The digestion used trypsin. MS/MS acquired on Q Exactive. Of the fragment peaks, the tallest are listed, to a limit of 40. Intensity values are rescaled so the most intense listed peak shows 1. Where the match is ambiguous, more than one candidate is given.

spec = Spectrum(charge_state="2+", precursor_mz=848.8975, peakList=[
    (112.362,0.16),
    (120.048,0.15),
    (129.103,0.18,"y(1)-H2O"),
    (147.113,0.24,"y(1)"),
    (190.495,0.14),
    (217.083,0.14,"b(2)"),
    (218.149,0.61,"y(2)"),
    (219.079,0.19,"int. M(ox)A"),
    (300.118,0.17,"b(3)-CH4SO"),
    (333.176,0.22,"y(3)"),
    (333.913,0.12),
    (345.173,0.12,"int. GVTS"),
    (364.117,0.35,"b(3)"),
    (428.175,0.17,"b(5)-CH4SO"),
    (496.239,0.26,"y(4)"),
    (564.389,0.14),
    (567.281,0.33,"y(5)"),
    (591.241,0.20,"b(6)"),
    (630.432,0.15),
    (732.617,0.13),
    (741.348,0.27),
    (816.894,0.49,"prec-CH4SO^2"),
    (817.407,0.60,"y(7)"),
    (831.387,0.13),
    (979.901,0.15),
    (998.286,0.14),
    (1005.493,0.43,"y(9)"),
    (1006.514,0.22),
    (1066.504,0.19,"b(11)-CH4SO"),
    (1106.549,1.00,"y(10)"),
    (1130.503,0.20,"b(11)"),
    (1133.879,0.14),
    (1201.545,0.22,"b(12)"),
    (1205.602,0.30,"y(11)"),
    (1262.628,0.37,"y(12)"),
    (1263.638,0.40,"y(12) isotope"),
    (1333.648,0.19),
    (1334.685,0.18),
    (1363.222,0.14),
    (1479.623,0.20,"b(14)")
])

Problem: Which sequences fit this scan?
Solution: TDM(ox)AGVTSTHIAYDAK
Match probability: 99%
Next best: none

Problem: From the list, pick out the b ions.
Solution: b2, b3, b6, b11, b12 and b14.

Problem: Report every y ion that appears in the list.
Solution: y1, y2, y3, y4, y5, y7, y9, y10, y11 and y12.

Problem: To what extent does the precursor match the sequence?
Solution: The calculated value is m/z 848.8960, and the resulting error is +1.8 ppm.

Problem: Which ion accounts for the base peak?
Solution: Assignment for m/z 1106.549: y(10), i.e. the last 10 residues (TSTHIAYDAK), charge 1+.